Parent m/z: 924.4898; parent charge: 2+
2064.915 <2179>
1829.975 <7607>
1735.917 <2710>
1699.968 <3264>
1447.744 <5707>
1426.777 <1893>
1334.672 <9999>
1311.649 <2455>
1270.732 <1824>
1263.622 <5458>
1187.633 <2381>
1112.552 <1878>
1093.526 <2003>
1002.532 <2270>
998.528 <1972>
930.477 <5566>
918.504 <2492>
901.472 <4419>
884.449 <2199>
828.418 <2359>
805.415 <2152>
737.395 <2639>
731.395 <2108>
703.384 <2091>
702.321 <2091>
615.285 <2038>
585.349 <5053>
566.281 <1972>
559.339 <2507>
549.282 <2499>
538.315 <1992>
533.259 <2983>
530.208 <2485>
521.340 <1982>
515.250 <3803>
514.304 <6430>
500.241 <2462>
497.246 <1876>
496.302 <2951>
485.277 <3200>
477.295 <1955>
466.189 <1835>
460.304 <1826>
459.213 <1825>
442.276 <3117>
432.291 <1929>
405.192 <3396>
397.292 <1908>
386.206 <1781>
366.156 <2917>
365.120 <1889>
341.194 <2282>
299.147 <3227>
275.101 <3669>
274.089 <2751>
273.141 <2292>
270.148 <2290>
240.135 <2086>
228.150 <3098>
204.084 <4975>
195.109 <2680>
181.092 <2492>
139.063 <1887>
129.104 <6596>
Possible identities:
#1 [Acetyl]-MVKIAFNTPTAVQKEE (prob. 98%)
PTMs: acetylation on the N-terminus
Formula: C82H134N20O26S
Intensity explained: 40%
Backbone bonds with an ion: 8 of 15
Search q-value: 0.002
Neutral mass: 1846.965 Da
Residues whose order the peaks leave open: M1-K3, F6-N7, P9-T10, A11-V12, K14-E16
Peak labels: 270.148 is int(PTA) | 386.206 is int(QKE) | 405.192 is y3 | 485.277 is int(VQKE) | 496.302 is b4-H2O | 514.304 is b4 | 515.250 is y4-H2O | 533.259 is y4 | 585.349 is b5 | 615.285 is y5-NH3 | 703.384 is y6 | 828.418 is b7-H2O | 884.449 is y8-NH3 | 901.472 is y8 | 930.477 is b8-NH3 | 1002.532 is y9 | 1263.622 is y11 | 1334.672 is y12 | 1426.777 is b13-NH3 | 1447.744 is y13

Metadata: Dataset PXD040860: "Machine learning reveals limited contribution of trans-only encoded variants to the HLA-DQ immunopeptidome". The sample was prepared from Homo sapiens. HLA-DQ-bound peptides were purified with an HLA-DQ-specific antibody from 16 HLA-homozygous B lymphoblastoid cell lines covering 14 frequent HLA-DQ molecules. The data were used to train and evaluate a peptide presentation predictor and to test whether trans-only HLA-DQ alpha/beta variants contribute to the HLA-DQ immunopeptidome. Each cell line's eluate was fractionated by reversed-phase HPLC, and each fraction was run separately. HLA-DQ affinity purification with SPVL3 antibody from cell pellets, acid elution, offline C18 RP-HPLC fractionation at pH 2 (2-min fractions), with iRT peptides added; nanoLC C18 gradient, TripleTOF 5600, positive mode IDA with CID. The sample: run type: fraction series; strain: IHW09063; material: HLA-homozygous B lymphoblastoid cells; medium: RPMI with 15% fetal bovine serum and sodium pyruvate; extract: HLA-DQ-bound peptides (SPVL3 antibody affinity eluate); fraction: RP-HPLC fraction 22. Protease: none. MS/MS acquired on TripleTOF 5600.